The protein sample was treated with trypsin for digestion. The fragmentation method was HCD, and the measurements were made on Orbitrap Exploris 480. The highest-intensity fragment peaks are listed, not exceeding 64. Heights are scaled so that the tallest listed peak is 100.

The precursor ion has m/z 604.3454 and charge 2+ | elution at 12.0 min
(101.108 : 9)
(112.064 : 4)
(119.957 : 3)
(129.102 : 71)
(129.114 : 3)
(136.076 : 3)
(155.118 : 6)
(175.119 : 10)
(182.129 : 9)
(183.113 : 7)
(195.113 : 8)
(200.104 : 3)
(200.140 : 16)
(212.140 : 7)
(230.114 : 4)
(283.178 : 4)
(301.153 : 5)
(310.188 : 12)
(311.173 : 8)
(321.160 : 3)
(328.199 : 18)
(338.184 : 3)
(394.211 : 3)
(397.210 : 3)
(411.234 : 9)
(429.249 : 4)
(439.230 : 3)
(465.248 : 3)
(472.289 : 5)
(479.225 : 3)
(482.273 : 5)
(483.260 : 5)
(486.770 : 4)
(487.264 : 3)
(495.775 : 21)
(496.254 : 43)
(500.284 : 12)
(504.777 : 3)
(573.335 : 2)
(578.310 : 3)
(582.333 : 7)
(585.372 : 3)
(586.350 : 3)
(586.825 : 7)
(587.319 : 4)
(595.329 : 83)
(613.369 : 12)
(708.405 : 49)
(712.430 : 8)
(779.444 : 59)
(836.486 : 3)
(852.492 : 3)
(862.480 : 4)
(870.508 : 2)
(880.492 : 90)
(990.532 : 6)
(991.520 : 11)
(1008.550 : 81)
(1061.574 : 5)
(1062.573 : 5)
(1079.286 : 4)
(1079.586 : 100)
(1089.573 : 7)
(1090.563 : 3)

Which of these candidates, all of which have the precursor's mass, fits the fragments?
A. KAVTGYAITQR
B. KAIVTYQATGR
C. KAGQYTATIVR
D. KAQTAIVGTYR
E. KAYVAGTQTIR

D; KAQTAIVGTYR. Matched fragment ions of the b and y series: 5 for A, 5 for B, 5 for C, 18 for D and 5 for E.

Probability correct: 99%
Assignments:
m/z 175.119: y1
m/z 338.184: y2
m/z 439.230: y3
m/z 496.254: y4
m/z 595.329: y5
m/z 708.405: y6
m/z 779.444: y7
m/z 880.492: y8
m/z 1008.550: y9
m/z 504.777: y9++
m/z 1079.586: y10
m/z 200.140: b2
m/z 328.199: b3
m/z 429.249: b4
m/z 500.284: b5
m/z 613.369: b6
m/z 712.430: b7
m/z 870.508: b9
m/z 321.160: y2-NH3
m/z 479.225: y4-NH3
m/z 862.480: y8-H2O
m/z 990.532: y9-H2O
m/z 991.520: y9-NH3
m/z 495.775: y9-H2O++
m/z 1061.574: y10-H2O
m/z 1062.573: y10-NH3
m/z 182.129: b2-H2O
m/z 183.113: b2-NH3
m/z 310.188: b3-H2O
m/z 311.173: b3-NH3
m/z 411.234: b4-H2O
m/z 482.273: b5-H2O
m/z 483.260: b5-NH3
m/z 852.492: b9-H2O
m/z 101.108: a1
m/z 472.289: a5
m/z 585.372: a6
m/z 200.104: internal AQ
m/z 230.114: internal QT
m/z 301.153: internal AQT
m/z 129.114: immonium R
m/z 136.076: immonium Y